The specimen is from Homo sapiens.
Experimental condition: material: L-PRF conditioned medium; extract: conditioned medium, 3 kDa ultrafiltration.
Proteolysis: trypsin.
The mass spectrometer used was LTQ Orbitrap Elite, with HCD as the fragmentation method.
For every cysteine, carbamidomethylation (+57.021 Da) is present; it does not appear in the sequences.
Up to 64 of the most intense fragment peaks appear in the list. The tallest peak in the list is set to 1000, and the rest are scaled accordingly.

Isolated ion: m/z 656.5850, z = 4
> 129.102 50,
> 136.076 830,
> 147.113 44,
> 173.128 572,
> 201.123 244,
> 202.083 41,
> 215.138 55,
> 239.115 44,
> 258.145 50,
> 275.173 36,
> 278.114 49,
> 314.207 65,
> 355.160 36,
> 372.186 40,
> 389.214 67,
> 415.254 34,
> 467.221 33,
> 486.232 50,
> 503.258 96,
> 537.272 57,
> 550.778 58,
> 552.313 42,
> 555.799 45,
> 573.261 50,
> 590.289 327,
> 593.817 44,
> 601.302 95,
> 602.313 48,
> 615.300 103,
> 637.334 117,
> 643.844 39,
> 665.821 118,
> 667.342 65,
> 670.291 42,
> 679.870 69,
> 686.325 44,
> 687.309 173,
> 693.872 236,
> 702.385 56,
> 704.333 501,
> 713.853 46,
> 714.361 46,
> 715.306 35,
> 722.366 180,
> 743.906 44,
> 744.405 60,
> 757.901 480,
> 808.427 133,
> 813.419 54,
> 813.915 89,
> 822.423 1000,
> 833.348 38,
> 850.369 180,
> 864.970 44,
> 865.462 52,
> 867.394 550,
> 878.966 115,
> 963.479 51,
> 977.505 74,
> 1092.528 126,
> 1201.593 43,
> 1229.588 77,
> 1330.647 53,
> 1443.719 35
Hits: {"SILTHDSSIRYLQEIYNSNNQK": "99%"}
Modifications: none
Elemental formula: C113H179N33O39
Calculated monoisotopic mass: 2622.3038 Da
Cleavages seen: 17 of 21
Protein: Fibrinogen gamma chain (FGG, P02679)
Taxon: Homo sapiens
Measured neutral mass: 2622.311 Da
Cleavage: one end was not made by the enzyme
Stretches of unproven order: S1-I2, S7-R10
Fragment assignments:
b14^2	822.423
Y immonium	136.076
a2	173.128
y7	867.394
y6	704.333
b13^2	757.901
y5	590.289
b2	201.123
b12^2	693.872
y7-17	850.369
y6-17	687.309
b11^2	637.334
b15^2	878.966
y4	503.258
b14-17^2	813.915
y3	389.214
b3	314.207
b6	667.342
internal LT	215.138
b14-18^2	813.419
y2-17	258.145
y4-17	486.232
y5-17	573.261
y1-18	129.102
internal YN	278.114
b10^2	555.799
y6-18	686.325
y1	147.113
internal TH	239.115
b5	552.313
internal NS	202.083
y3-17	372.186
y2	275.173
b4	415.254